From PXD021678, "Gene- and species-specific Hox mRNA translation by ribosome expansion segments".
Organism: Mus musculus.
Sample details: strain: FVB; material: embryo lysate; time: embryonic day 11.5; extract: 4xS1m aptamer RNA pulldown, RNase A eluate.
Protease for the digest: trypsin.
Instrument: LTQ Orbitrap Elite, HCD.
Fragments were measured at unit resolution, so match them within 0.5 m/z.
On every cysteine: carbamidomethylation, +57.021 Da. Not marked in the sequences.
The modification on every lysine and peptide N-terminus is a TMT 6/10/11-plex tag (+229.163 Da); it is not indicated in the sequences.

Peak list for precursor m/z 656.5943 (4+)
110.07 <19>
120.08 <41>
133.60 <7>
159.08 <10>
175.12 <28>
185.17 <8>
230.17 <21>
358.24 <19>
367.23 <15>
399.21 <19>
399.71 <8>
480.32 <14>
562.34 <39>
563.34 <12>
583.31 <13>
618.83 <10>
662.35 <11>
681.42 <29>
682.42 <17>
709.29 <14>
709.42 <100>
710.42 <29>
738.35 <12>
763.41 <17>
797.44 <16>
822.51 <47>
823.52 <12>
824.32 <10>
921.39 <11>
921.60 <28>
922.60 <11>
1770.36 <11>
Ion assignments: 709.42 = b4, 822.51 = b5, 120.08 = imm F, 562.34 = b3, 710.42 = b4 M+1, 681.42 = a4, 921.60 = b6, 175.12 = y1, 110.07 = imm H, 358.24 = b1, 399.21 = y6^2+, 797.44 = y6, 563.34 = b3 M+1, 823.52 = b5 M+1, 662.35 = b10^2+, 922.60 = b6 M+1, 618.83 = b9^2+
Suggested sequence: QFGFIVLTTSAGIM[Oxidation]DHEEARR
Probability correct: 90%
Runners-up: n/a
Modified residues: oxidation on M14
Theoretical neutral mass: 2622.3427 Da
Error: +2.0 ppm
Bonds covered: 9 of 20
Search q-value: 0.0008
Protein: Small ribosomal subunit protein uS8 (Rps15a, P62245)
Location: 98-118
Protein's organism: Mus musculus
Neutral mass: 2622.348 Da
Order taken from the database: F2-G3, L7-T9, A11-D15, H16-R20